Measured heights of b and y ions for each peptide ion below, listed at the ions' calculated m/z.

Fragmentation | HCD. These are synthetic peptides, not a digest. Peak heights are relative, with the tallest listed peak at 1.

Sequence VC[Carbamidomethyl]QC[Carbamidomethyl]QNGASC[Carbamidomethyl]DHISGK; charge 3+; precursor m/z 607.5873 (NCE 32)
mz:147.113 ab:0.16 = y1
mz:204.134 ab:0.23 = y2
mz:260.106 ab:0.79 = b2
mz:291.166 ab:0.74 = y3
mz:388.165 ab:0.16 = b3
mz:404.250 ab:0.33 = y4
mz:408.687 ab:0.16 = y7^2
mz:452.203 ab:0.32 = y8^2
mz:487.722 ab:0.05 = y9^2
mz:516.232 ab:0.20 = y10^2
mz:541.309 ab:0.32 = y5
mz:548.196 ab:0.06 = b4
mz:573.254 ab:0.25 = y11^2
mz:637.283 ab:0.08 = y12^2
mz:656.336 ab:0.22 = y6
mz:717.298 ab:0.55 = y13^2
mz:781.328 ab:0.28 = y14^2
mz:816.367 ab:0.31 = y7
mz:861.343 ab:0.40 = y15^2
mz:903.399 ab:1.00 = y8
mz:974.436 ab:0.29 = y9
mz:1031.458 ab:0.53 = y10
mz:1145.500 ab:0.38 = y11
mz:1273.559 ab:0.13 = y12

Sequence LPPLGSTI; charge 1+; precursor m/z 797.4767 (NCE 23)
mz:211.144 ab:0.24 = b2
mz:308.197 ab:0.11 = b3
mz:421.281 ab:0.26 = b4
mz:478.302 ab:0.26 = b5
mz:565.334 ab:0.28 = b6
mz:587.340 ab:0.72 = y6
mz:666.382 ab:0.42 = b7
mz:684.393 ab:1.00 = y7

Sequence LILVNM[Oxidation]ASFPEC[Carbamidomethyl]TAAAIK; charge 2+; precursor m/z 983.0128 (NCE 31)
mz:147.113 ab:0.08 = y1
mz:227.175 ab:0.60 = b2
mz:260.197 ab:0.08 = y2
mz:331.234 ab:0.10 = y3
mz:340.259 ab:0.57 = b3
mz:402.271 ab:0.12 = y4
mz:439.328 ab:0.06 = b4
mz:473.308 ab:0.08 = y5
mz:553.371 ab:0.03 = b5
mz:574.356 ab:0.08 = y6
mz:700.406 ab:0.04 = b6
mz:734.387 ab:0.10 = y7
mz:763.853 ab:0.04 = y14^2
mz:858.475 ab:0.02 = b8
mz:863.429 ab:0.02 = y8
mz:869.929 ab:0.04 = y16^2
mz:926.471 ab:0.03 = y17^2
mz:960.482 ab:1.00 = y9
mz:1005.544 ab:0.03 = b9
mz:1107.550 ab:0.31 = y10
mz:1194.582 ab:0.46 = y11
mz:1265.620 ab:0.37 = y12
mz:1412.655 ab:0.12 = y13
mz:1526.698 ab:0.25 = y14
mz:1625.766 ab:0.05 = y15

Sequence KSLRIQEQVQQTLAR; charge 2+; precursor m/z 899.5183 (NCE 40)
mz:175.119 ab:1.00 = y1
mz:460.288 ab:0.09 = y4
mz:485.319 ab:0.16 = b4
mz:492.285 ab:0.13 = b8^2
mz:541.819 ab:0.14 = b9^2
mz:588.346 ab:0.08 = y5
mz:716.405 ab:0.13 = y6
mz:815.473 ab:0.13 = y7
mz:855.505 ab:0.15 = b7
mz:943.532 ab:0.20 = y8
mz:983.563 ab:0.17 = b8
mz:1072.575 ab:0.14 = y9
mz:1082.632 ab:0.12 = b9
mz:1200.633 ab:0.23 = y10
mz:1210.690 ab:0.16 = b10
mz:1313.717 ab:0.24 = y11

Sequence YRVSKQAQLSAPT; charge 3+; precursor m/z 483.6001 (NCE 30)
mz:120.066 ab:0.03 = y1
mz:217.118 ab:1.00 = y2
mz:288.155 ab:0.03 = y3
mz:317.687 ab:0.02 = b5^2
mz:320.172 ab:0.08 = b2
mz:381.716 ab:0.08 = b6^2
mz:417.235 ab:0.10 = b7^2
mz:419.240 ab:0.04 = b3
mz:472.264 ab:0.10 = y9^2
mz:481.264 ab:0.13 = b8^2
mz:488.271 ab:0.02 = y5
mz:506.272 ab:0.10 = b4
mz:515.780 ab:0.07 = y10^2
mz:537.806 ab:0.11 = b9^2
mz:565.314 ab:0.01 = y11^2
mz:581.322 ab:0.11 = b10^2
mz:616.841 ab:0.49 = b11^2
mz:634.367 ab:0.12 = b5
mz:762.426 ab:0.05 = b6
mz:833.463 ab:0.06 = b7
mz:961.521 ab:0.04 = b8
mz:1074.605 ab:0.01 = b9

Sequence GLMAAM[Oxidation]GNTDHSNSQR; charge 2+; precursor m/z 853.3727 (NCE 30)
mz:175.119 ab:0.20 = y1
mz:302.153 ab:0.23 = b3
mz:373.190 ab:0.23 = b4
mz:504.252 ab:0.22 = y4
mz:591.284 ab:0.32 = y5
mz:631.763 ab:0.25 = y11^2
mz:667.281 ab:0.70 = y12^2
mz:702.800 ab:1.00 = y13^2
mz:728.343 ab:0.68 = y6
mz:768.320 ab:0.62 = y14^2
mz:944.418 ab:0.27 = y8
mz:1058.461 ab:0.24 = y9
mz:1115.461 ab:1.00 = b11
mz:1115.482 ab:1.00 = y10
mz:1333.555 ab:0.23 = y12

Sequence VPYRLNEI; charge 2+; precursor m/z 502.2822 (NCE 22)
mz:132.102 ab:0.06 = y1
mz:197.128 ab:0.06 = b2
mz:261.145 ab:0.01 = y2
mz:360.192 ab:0.01 = b3
mz:372.214 ab:0.01 = b6^2
mz:375.187 ab:0.01 = y3
mz:436.735 ab:0.18 = b7^2
mz:452.748 ab:1.00 = y7^2
mz:488.271 ab:0.01 = y4
mz:516.293 ab:0.01 = b4
mz:629.377 ab:0.02 = b5
mz:644.373 ab:0.02 = y5
mz:743.420 ab:0.05 = b6
mz:807.436 ab:0.18 = y6
mz:872.462 ab:0.08 = b7
mz:904.489 ab:0.25 = y7

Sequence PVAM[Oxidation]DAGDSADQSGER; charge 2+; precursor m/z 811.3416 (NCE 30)
mz:175.119 ab:0.15 = y1
mz:197.128 ab:0.54 = b2
mz:268.166 ab:0.44 = b3
mz:415.201 ab:0.20 = b4
mz:448.215 ab:0.15 = y4
mz:530.228 ab:0.29 = b5
mz:576.274 ab:0.44 = y5
mz:601.265 ab:0.12 = b6
mz:691.301 ab:0.18 = y6
mz:713.281 ab:0.18 = y14^2
mz:762.338 ab:0.22 = y7
mz:773.313 ab:0.11 = b8
mz:849.370 ab:0.60 = y8
mz:964.397 ab:0.18 = y9
mz:1021.418 ab:1.00 = y10
mz:1092.455 ab:0.52 = y11
mz:1207.482 ab:0.67 = y12
mz:1354.518 ab:0.25 = y13
mz:1425.555 ab:0.43 = y14

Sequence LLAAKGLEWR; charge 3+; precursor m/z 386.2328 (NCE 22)
mz:175.119 ab:0.01 = y1
mz:227.175 ab:0.09 = b2
mz:298.213 ab:0.01 = b3
mz:361.198 ab:0.05 = y2
mz:394.724 ab:0.13 = y6^2
mz:430.243 ab:0.10 = y7^2
mz:465.761 ab:1.00 = y8^2
mz:490.241 ab:0.02 = y3
mz:522.303 ab:0.43 = y9^2
mz:603.325 ab:0.01 = y4
mz:660.346 ab:0.16 = y5
mz:788.441 ab:0.03 = y6
mz:859.478 ab:0.01 = y7

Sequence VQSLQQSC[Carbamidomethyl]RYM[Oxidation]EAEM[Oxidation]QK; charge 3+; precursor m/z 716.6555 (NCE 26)
mz:147.113 ab:0.01 = y1
mz:228.134 ab:0.33 = b2
mz:275.171 ab:0.01 = y2
mz:315.166 ab:0.08 = b3
mz:422.207 ab:0.02 = y3
mz:428.250 ab:0.02 = b4
mz:544.269 ab:0.01 = b9^2
mz:551.249 ab:0.01 = y4
mz:556.309 ab:0.02 = b5
mz:609.268 ab:0.02 = y9^2
mz:622.286 ab:0.02 = y5
mz:625.801 ab:0.01 = b10^2
mz:689.283 ab:0.05 = y10^2
mz:699.319 ab:0.03 = b11^2
mz:732.799 ab:0.12 = y11^2
mz:751.329 ab:0.02 = y6
mz:763.840 ab:0.01 = b12^2
mz:796.829 ab:0.17 = y12^2
mz:860.858 ab:0.22 = y13^2
mz:898.365 ab:0.01 = y7
mz:917.400 ab:0.14 = y14^2
mz:960.916 ab:1.00 = y15^2
mz:1024.945 ab:0.04 = y16^2
mz:1061.428 ab:0.01 = y8